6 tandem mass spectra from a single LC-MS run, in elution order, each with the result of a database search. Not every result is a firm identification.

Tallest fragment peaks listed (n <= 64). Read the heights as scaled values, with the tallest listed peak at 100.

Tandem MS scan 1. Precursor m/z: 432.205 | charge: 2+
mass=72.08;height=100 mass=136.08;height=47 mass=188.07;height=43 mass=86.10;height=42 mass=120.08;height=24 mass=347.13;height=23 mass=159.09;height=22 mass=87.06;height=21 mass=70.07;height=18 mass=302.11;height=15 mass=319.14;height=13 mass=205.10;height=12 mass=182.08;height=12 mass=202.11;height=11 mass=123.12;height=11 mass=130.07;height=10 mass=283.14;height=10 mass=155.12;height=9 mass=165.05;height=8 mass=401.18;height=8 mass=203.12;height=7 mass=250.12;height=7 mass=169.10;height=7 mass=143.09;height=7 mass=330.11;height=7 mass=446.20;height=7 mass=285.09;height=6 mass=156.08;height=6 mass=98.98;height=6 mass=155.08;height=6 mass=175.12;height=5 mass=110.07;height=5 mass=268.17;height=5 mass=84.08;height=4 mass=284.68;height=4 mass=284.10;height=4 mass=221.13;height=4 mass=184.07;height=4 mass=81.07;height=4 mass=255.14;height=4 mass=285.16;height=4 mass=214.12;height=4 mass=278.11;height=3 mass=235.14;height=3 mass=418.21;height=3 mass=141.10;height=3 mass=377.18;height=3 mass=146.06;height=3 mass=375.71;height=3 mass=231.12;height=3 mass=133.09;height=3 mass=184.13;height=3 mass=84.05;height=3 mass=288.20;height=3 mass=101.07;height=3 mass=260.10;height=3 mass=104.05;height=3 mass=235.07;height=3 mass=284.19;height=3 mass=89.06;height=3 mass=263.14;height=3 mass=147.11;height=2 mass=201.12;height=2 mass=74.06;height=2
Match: no confident match

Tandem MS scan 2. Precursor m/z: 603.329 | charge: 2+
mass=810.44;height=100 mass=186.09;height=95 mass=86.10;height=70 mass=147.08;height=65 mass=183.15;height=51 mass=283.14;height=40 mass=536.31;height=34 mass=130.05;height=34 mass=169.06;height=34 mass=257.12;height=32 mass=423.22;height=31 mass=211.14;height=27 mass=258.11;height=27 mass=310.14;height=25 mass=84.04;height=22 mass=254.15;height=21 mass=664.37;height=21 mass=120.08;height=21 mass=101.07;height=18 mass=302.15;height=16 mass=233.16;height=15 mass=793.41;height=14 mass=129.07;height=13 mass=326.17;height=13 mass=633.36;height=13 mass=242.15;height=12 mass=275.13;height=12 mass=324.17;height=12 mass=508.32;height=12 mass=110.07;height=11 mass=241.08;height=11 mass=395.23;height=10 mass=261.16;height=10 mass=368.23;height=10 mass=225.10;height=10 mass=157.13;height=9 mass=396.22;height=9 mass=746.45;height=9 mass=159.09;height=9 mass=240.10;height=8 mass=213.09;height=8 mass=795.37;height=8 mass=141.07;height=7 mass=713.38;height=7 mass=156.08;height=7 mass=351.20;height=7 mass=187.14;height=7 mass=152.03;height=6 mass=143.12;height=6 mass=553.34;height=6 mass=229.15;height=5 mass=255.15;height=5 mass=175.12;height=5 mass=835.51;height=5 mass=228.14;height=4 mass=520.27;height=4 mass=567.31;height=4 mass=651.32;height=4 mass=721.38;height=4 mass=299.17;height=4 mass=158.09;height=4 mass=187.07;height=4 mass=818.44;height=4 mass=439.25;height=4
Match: GQPLPPDLLQQ
Posterior probability: 99%
Cleavage: one end was not made by the enzyme; Residues whose order the peaks leave open: G1-Q2, P6-L8
Fragment ions:
mass=810.44;height=100 [y7] mass=186.09;height=95 [b2] mass=86.10;height=70 [imm(L/I)] mass=147.08;height=65 [y1] mass=183.15;height=51 [internal-PL-CO] mass=283.14;height=40 [b3] mass=536.31;height=34 [internal-PPDLL] mass=130.05;height=34 [y1-NH3] mass=169.06;height=34 [b2-NH3] mass=257.12;height=32 [y2-H2O] mass=423.22;height=31 [internal-LPPD] mass=211.14;height=27 [internal-PL] mass=258.11;height=27 [y2-NH3] mass=310.14;height=25 [internal-PPD] mass=84.04;height=22 [imm(Q-NH3)] mass=254.15;height=21 [n/a] mass=664.37;height=21 [internal-PPDLLQ] mass=120.08;height=21 [n/a] mass=101.07;height=18 [imm(Q)] mass=302.15;height=16 [n/a] mass=233.16;height=15 [n/a] mass=793.41;height=14 [y7-NH3] mass=129.07;height=13 [y1-H2O] mass=326.17;height=13 [internal-PDL] mass=633.36;height=13 [internal-PLPPDL] mass=242.15;height=12 [internal-LQ] mass=275.13;height=12 [y2] mass=324.17;height=12 [n/a] mass=508.32;height=12 [n/a] mass=110.07;height=11 [n/a] mass=241.08;height=11 [n/a] mass=395.23;height=10 [n/a] mass=261.16;height=10 [n/a] mass=368.23;height=10 [a4] mass=225.10;height=10 [n/a] mass=157.13;height=9 [n/a] mass=396.22;height=9 [b4] mass=746.45;height=9 [n/a] mass=159.09;height=9 [n/a] mass=240.10;height=8 [n/a] mass=213.09;height=8 [internal-PD] mass=795.37;height=8 [n/a] mass=141.07;height=7 [n/a] mass=713.38;height=7 [y6] mass=156.08;height=7 [n/a] mass=351.20;height=7 [n/a] mass=187.14;height=7 [n/a] mass=152.03;height=6 [n/a] mass=143.12;height=6 [n/a] mass=553.34;height=6 [n/a] mass=229.15;height=5 [n/a] mass=255.15;height=5 [a3] mass=175.12;height=5 [n/a] mass=835.51;height=5 [n/a] mass=228.14;height=4 [n/a] mass=520.27;height=4 [n/a] mass=567.31;height=4 [internal-PDLLQ] mass=651.32;height=4 [n/a] mass=721.38;height=4 [n/a] mass=299.17;height=4 [n/a] mass=158.09;height=4 [a2] mass=187.07;height=4 [n/a] mass=818.44;height=4 [b8] mass=439.25;height=4 [internal-PDLL]

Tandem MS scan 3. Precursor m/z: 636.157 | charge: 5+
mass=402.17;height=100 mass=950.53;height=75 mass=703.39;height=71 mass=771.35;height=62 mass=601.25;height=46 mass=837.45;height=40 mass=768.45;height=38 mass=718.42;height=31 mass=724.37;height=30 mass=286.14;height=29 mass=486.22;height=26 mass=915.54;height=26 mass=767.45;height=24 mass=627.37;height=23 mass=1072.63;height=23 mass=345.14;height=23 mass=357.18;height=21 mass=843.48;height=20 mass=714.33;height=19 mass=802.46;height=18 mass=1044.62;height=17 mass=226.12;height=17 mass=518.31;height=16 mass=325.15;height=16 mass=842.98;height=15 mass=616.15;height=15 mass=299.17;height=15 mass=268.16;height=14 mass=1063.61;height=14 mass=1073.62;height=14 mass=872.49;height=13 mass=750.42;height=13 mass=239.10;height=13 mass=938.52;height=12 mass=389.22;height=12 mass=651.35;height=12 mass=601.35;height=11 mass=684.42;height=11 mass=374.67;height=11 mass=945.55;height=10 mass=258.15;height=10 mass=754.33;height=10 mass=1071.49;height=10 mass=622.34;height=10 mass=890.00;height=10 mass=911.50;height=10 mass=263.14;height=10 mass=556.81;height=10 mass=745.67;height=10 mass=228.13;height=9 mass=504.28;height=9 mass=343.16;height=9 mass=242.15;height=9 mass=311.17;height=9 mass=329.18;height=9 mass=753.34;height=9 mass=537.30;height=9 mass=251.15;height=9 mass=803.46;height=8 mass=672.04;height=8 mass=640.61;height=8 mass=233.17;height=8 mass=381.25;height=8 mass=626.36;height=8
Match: TPGLLHPQTSPLLHSLVGQHILSVQQFTK
Posterior probability: 90%
Cleavage: one end was not made by the enzyme; Residues whose order the peaks leave open: T1-L13, S15-H20, Q25-K29
Fragment ions:
mass=402.17;height=100 [n/a] mass=950.53;height=75 [y8] mass=703.39;height=71 [n/a] mass=771.35;height=62 [n/a] mass=601.25;height=46 [n/a] mass=837.45;height=40 [y7] mass=768.45;height=38 [n/a] mass=718.42;height=31 [n/a] mass=724.37;height=30 [n/a] mass=286.14;height=29 [n/a] mass=486.22;height=26 [n/a] mass=915.54;height=26 [n/a] mass=767.45;height=24 [n/a] mass=627.37;height=23 [n/a] mass=1072.63;height=23 [n/a] mass=345.14;height=23 [n/a] mass=357.18;height=21 [n/a] mass=843.48;height=20 [y15²⁺+i] mass=714.33;height=19 [n/a] mass=802.46;height=18 [n/a] mass=1044.62;height=17 [n/a] mass=226.12;height=17 [n/a] mass=518.31;height=16 [n/a] mass=325.15;height=16 [n/a] mass=842.98;height=15 [y15²⁺] mass=616.15;height=15 [n/a] mass=299.17;height=15 [n/a] mass=268.16;height=14 [n/a] mass=1063.61;height=14 [y9] mass=1073.62;height=14 [n/a] mass=872.49;height=13 [n/a] mass=750.42;height=13 [y6] mass=239.10;height=13 [n/a] mass=938.52;height=12 [n/a] mass=389.22;height=12 [n/a] mass=651.35;height=12 [y5] mass=601.35;height=11 [b6-H2O] mass=684.42;height=11 [n/a] mass=374.67;height=11 [n/a] mass=945.55;height=10 [n/a] mass=258.15;height=10 [n/a] mass=754.33;height=10 [n/a] mass=1071.49;height=10 [n/a] mass=622.34;height=10 [n/a] mass=890.00;height=10 [n/a] mass=911.50;height=10 [y16²⁺] mass=263.14;height=10 [n/a] mass=556.81;height=10 [n/a] mass=745.67;height=10 [n/a] mass=228.13;height=9 [a3] mass=504.28;height=9 [n/a] mass=343.16;height=9 [n/a] mass=242.15;height=9 [n/a] mass=311.17;height=9 [n/a] mass=329.18;height=9 [n/a] mass=753.34;height=9 [n/a] mass=537.30;height=9 [n/a] mass=251.15;height=9 [n/a] mass=803.46;height=8 [n/a] mass=672.04;height=8 [n/a] mass=640.61;height=8 [n/a] mass=233.17;height=8 [n/a] mass=381.25;height=8 [n/a] mass=626.36;height=8 [n/a]

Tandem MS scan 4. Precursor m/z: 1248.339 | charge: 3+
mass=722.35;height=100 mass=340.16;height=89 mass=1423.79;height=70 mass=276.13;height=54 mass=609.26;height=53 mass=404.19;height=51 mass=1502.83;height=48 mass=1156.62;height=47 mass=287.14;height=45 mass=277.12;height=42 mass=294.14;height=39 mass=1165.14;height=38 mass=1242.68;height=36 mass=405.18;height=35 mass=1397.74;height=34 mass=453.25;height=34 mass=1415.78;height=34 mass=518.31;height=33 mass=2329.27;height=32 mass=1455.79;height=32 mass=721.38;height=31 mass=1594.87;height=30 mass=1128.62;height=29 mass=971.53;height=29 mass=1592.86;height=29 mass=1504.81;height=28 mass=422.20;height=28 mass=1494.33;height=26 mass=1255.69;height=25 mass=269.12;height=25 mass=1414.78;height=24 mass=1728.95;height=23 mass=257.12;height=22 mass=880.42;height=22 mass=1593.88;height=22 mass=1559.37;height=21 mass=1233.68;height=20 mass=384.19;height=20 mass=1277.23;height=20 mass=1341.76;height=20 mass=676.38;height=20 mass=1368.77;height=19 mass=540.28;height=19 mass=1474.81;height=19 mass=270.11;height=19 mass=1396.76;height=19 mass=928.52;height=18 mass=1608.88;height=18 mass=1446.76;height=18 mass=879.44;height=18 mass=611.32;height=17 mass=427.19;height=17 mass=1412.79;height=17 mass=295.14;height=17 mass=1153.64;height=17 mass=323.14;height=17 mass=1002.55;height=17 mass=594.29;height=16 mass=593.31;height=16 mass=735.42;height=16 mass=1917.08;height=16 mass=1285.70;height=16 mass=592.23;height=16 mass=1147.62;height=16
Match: QASPQNLGTPGLLHPQTSPLLHSLVGQHILSVQQF
Posterior probability: 90%
Cleavage: one end was not made by the enzyme; Residues whose order the peaks leave open: Q1-S3, Q5-N6, G8-T9, P10-L13, P15-L21, G26-Q27, H28-V32, Q34-F35
Fragment ions:
mass=722.35;height=100 [b7-NH3] mass=340.16;height=89 [internal-PQN] mass=1423.79;height=70 [y26²⁺] mass=276.13;height=54 [y2-H2O] mass=609.26;height=53 [b6-NH3] mass=404.19;height=51 [y3-H2O] mass=1502.83;height=48 [y28²⁺] mass=1156.62;height=47 [y10] mass=287.14;height=45 [b3] mass=277.12;height=42 [y2-NH3] mass=294.14;height=39 [y2] mass=1165.14;height=38 [y21²⁺] mass=1242.68;height=36 [p-NH3³⁺] mass=405.18;height=35 [y3-NH3] mass=1397.74;height=34 [b14-NH3] mass=453.25;height=34 [internal-PQNL] mass=1415.78;height=34 [n/a] mass=518.31;height=33 [internal-PGLLH] mass=2329.27;height=32 [y21] mass=1455.79;height=32 [y13] mass=721.38;height=31 [n/a] mass=1594.87;height=30 [n/a] mass=1128.62;height=29 [n/a] mass=971.53;height=29 [y8] mass=1592.86;height=29 [y14] mass=1504.81;height=28 [n/a] mass=422.20;height=28 [y3] mass=1494.33;height=26 [y28-NH3²⁺] mass=1255.69;height=25 [y11] mass=269.12;height=25 [b3-H2O] mass=1414.78;height=24 [y26-H2O²⁺] mass=1728.95;height=23 [y32²⁺] mass=257.12;height=22 [internal-QQ] mass=880.42;height=22 [b9-NH3] mass=1593.88;height=22 [n/a] mass=1559.37;height=21 [y29²⁺] mass=1233.68;height=20 [y22²⁺] mass=384.19;height=20 [b4] mass=1277.23;height=20 [n/a] mass=1341.76;height=20 [n/a] mass=676.38;height=20 [y12-NH3²⁺] mass=1368.77;height=19 [y12] mass=540.28;height=19 [n/a] mass=1474.81;height=19 [n/a] mass=270.11;height=19 [b3-NH3] mass=1396.76;height=19 [n/a] mass=928.52;height=18 [n/a] mass=1608.88;height=18 [n/a] mass=1446.76;height=18 [b28-NH3²⁺] mass=879.44;height=18 [b9-H2O] mass=611.32;height=17 [internal-PQNLGT] mass=427.19;height=17 [internal-SPQN] mass=1412.79;height=17 [n/a] mass=295.14;height=17 [n/a] mass=1153.64;height=17 [n/a] mass=323.14;height=17 [n/a] mass=1002.55;height=17 [n/a] mass=594.29;height=16 [n/a] mass=593.31;height=16 [n/a] mass=735.42;height=16 [n/a] mass=1917.08;height=16 [n/a] mass=1285.70;height=16 [b25-NH3²⁺] mass=592.23;height=16 [n/a] mass=1147.62;height=16 [n/a]

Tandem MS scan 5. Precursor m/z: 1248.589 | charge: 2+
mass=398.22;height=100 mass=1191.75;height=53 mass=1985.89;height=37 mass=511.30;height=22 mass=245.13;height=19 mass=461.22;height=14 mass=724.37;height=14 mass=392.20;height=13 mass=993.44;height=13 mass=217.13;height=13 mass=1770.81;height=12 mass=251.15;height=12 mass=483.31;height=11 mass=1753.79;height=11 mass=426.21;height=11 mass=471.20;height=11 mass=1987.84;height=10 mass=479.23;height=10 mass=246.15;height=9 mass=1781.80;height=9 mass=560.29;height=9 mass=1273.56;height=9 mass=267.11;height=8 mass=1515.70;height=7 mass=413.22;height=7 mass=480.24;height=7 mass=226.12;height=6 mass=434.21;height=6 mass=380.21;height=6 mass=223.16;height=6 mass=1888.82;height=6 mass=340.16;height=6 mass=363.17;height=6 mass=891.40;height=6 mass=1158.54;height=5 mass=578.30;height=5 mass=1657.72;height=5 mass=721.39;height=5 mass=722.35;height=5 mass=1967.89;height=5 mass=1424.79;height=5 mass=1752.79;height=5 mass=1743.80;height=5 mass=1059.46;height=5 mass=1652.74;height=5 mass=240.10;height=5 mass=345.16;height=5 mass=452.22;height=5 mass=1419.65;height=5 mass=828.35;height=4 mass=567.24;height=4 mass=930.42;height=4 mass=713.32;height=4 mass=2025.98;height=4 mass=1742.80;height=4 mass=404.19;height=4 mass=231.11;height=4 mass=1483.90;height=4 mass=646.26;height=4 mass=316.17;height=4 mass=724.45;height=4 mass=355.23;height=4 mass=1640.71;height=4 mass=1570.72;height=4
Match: IFHLPPQEDTYVEVDLEHEW
Posterior probability: 90%
Cleavage: one end was not made by the enzyme; Residues whose order the peaks leave open: I1-H3, P6-D9, T10-V14, L16-E17, H18-W20
Fragment ions:
mass=398.22;height=100 [b3] mass=1191.75;height=53 [n/a] mass=1985.89;height=37 [y16] mass=511.30;height=22 [b4] mass=245.13;height=19 [n/a] mass=461.22;height=14 [n/a] mass=724.37;height=14 [n/a] mass=392.20;height=13 [n/a] mass=993.44;height=13 [y16²⁺] mass=217.13;height=13 [n/a] mass=1770.81;height=12 [n/a] mass=251.15;height=12 [n/a] mass=483.31;height=11 [a4] mass=1753.79;height=11 [n/a] mass=426.21;height=11 [n/a] mass=471.20;height=11 [y3] mass=1987.84;height=10 [n/a] mass=479.23;height=10 [n/a] mass=246.15;height=9 [n/a] mass=1781.80;height=9 [n/a] mass=560.29;height=9 [n/a] mass=1273.56;height=9 [n/a] mass=267.11;height=8 [n/a] mass=1515.70;height=7 [n/a] mass=413.22;height=7 [n/a] mass=480.24;height=7 [n/a] mass=226.12;height=6 [n/a] mass=434.21;height=6 [n/a] mass=380.21;height=6 [b3-H2O] mass=223.16;height=6 [n/a] mass=1888.82;height=6 [y15] mass=340.16;height=6 [n/a] mass=363.17;height=6 [n/a] mass=891.40;height=6 [n/a] mass=1158.54;height=5 [n/a] mass=578.30;height=5 [n/a] mass=1657.72;height=5 [n/a] mass=721.39;height=5 [n/a] mass=722.35;height=5 [n/a] mass=1967.89;height=5 [y16-H2O] mass=1424.79;height=5 [n/a] mass=1752.79;height=5 [n/a] mass=1743.80;height=5 [n/a] mass=1059.46;height=5 [n/a] mass=1652.74;height=5 [n/a] mass=240.10;height=5 [n/a] mass=345.16;height=5 [n/a] mass=452.22;height=5 [n/a] mass=1419.65;height=5 [y11] mass=828.35;height=4 [y6] mass=567.24;height=4 [internal-PPQED] mass=930.42;height=4 [n/a] mass=713.32;height=4 [y5] mass=2025.98;height=4 [b17] mass=1742.80;height=4 [n/a] mass=404.19;height=4 [n/a] mass=231.11;height=4 [n/a] mass=1483.90;height=4 [n/a] mass=646.26;height=4 [n/a] mass=316.17;height=4 [n/a] mass=724.45;height=4 [n/a] mass=355.23;height=4 [n/a] mass=1640.71;height=4 [n/a] mass=1570.72;height=4 [n/a]

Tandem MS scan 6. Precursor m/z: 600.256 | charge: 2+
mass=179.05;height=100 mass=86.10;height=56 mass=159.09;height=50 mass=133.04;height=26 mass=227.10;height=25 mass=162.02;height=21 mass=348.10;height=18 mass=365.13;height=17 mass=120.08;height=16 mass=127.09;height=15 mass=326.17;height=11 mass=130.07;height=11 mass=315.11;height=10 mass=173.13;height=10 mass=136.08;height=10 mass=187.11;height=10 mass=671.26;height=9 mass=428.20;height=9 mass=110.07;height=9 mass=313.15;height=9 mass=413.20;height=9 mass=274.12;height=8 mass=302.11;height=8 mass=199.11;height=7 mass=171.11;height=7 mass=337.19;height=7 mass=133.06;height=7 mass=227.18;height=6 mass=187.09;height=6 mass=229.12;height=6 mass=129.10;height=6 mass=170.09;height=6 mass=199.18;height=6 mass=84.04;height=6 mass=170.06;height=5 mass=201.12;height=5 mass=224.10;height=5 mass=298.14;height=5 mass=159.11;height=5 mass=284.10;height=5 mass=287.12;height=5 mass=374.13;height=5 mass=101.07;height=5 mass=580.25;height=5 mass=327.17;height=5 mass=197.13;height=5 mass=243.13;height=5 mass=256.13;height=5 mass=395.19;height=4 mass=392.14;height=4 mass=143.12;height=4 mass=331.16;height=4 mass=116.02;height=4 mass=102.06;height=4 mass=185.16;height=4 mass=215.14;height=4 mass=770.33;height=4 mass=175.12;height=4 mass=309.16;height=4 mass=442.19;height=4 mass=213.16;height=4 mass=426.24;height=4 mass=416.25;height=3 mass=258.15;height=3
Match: IGSSVEFDWC(cam)
Posterior probability: 55%
Fragment ions:
mass=179.05;height=100 [y1] mass=86.10;height=56 [imm(L/I)] mass=159.09;height=50 [imm(W)] mass=133.04;height=26 [imm(C(cam))] mass=227.10;height=25 [n/a] mass=162.02;height=21 [n/a] mass=348.10;height=18 [n/a] mass=365.13;height=17 [y2] mass=120.08;height=16 [imm(F)] mass=127.09;height=15 [n/a] mass=326.17;height=11 [n/a] mass=130.07;height=11 [n/a] mass=315.11;height=10 [n/a] mass=173.13;height=10 [n/a] mass=136.08;height=10 [n/a] mass=187.11;height=10 [n/a] mass=671.26;height=9 [n/a] mass=428.20;height=9 [n/a] mass=110.07;height=9 [n/a] mass=313.15;height=9 [n/a] mass=413.20;height=9 [n/a] mass=274.12;height=8 [n/a] mass=302.11;height=8 [n/a] mass=199.11;height=7 [n/a] mass=171.11;height=7 [b2] mass=337.19;height=7 [n/a] mass=133.06;height=7 [n/a] mass=227.18;height=6 [n/a] mass=187.09;height=6 [n/a] mass=229.12;height=6 [n/a] mass=129.10;height=6 [n/a] mass=170.09;height=6 [n/a] mass=199.18;height=6 [n/a] mass=84.04;height=6 [imm(E-H2O)] mass=170.06;height=5 [n/a] mass=201.12;height=5 [n/a] mass=224.10;height=5 [n/a] mass=298.14;height=5 [n/a] mass=159.11;height=5 [n/a] mass=284.10;height=5 [n/a] mass=287.12;height=5 [n/a] mass=374.13;height=5 [internal-EFD-H2O] mass=101.07;height=5 [n/a] mass=580.25;height=5 [n/a] mass=327.17;height=5 [b4-H2O] mass=197.13;height=5 [n/a] mass=243.13;height=5 [n/a] mass=256.13;height=5 [n/a] mass=395.19;height=4 [n/a] mass=392.14;height=4 [internal-EFD] mass=143.12;height=4 [a2] mass=331.16;height=4 [internal-GSSV] mass=116.02;height=4 [n/a] mass=102.06;height=4 [imm(E)] mass=185.16;height=4 [n/a] mass=215.14;height=4 [n/a] mass=770.33;height=4 [n/a] mass=175.12;height=4 [n/a] mass=309.16;height=4 [n/a] mass=442.19;height=4 [n/a] mass=213.16;height=4 [n/a] mass=426.24;height=4 [b5-H2O] mass=416.25;height=3 [n/a] mass=258.15;height=3 [b3]

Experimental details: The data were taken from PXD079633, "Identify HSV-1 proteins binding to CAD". The sample analysed here came from Homo sapiens. The study asks which herpes simplex virus 1 proteins bind the host enzyme CAD, which HSV-1 activates to drive pyrimidine synthesis and RelA deamidation. HEK293T cells expressing Flag-tagged CAD were infected with HSV-1, and CAD complexes were pulled down with anti-Flag beads (IgG beads as control) for LC-MS/MS identification of interacting proteins. Anti-Flag or IgG agarose pull-down from HSV-1-infected HEK293T expressing Flag-CAD; on-bead DTT/IAA reduction-alkylation, trypsin digestion, C18 desalting; C18 PepMap nanoLC, Q Exactive positive mode, top-14 DDA; Proteome Discoverer SEQUEST with Minora label-free quantification. Conditions of this sample: strain: HEK293T; material: cell lysate; genotype: overexpression of Flag-tagged CAD; treatment: HSV-1 infection. The proteins underwent trypsin digestion. Mass spectrometer Q Exactive, fragmentation HCD.